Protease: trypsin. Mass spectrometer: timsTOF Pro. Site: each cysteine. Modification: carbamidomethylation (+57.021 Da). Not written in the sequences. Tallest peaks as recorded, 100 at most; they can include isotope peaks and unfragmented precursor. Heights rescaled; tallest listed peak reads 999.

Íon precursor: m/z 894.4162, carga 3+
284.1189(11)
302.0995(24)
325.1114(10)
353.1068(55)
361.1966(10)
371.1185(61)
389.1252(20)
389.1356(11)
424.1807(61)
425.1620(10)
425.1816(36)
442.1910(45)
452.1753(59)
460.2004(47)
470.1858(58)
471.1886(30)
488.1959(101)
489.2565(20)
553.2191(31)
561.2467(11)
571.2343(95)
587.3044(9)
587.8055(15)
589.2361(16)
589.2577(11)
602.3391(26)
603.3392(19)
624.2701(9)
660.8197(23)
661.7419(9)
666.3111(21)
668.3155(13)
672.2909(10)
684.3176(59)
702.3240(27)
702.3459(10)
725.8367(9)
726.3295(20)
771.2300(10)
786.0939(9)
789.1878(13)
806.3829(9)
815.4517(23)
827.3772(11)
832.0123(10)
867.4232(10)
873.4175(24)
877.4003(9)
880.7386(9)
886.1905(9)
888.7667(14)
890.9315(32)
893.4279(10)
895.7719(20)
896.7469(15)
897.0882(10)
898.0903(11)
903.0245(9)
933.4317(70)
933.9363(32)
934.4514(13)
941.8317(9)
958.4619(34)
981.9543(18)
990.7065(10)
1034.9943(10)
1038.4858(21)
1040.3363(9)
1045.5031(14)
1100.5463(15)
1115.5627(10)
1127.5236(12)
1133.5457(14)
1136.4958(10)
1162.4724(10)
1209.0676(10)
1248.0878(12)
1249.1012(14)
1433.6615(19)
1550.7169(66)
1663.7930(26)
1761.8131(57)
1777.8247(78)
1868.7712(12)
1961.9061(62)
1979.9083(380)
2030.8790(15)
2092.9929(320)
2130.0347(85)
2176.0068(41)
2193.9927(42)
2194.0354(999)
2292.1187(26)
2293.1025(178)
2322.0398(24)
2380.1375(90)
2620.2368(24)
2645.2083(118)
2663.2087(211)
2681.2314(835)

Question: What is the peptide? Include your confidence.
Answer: EGDSVTLNSDLTEM[Oxidation]KDDNVIQWR
Certainty: near certain, 99%

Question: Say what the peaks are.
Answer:
y18	2194.0354
prec	2681.2314
y16	1979.9083
y17	2092.9929
y19	2293.1025
b5	488.1959
b6-H2O	571.2343
y20	2380.1375
y18-CH4SO	2130.0347
y15++	933.4317
y12	1550.7169
y16-H2O	1961.9061
b4-H2O	371.1185
b7-H2O	684.3176
b5-H2O	470.1858
y14-NH3	1761.8131
a5	460.2004
y18-H2O	2176.0068
y15++ isotope	933.9363
b5-H2O isotope	471.1886
b7	702.3240
y13	1663.7930
y4	602.3391
b3	302.0995
y6	815.4517
y10++	660.8197
y17-NH3++	1038.4858
b4	389.1252
y3	489.2565
y4 isotope	603.3392
y16-NH3++	981.9543
b6	589.2361
y8	1045.5031
y21++	1248.0878
a6	561.2467
y2	361.1966
y9++	587.3044

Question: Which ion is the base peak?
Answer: It is y18 at m/z 2194.0354: the last 18 residues (TLNSDLTEMKDDNVIQWR), charge 1+.

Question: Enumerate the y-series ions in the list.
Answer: y2, y3, y4, y6, y8, y9, y10, y12, y13, y15, y16, y17, y18, y19, y20 and y21.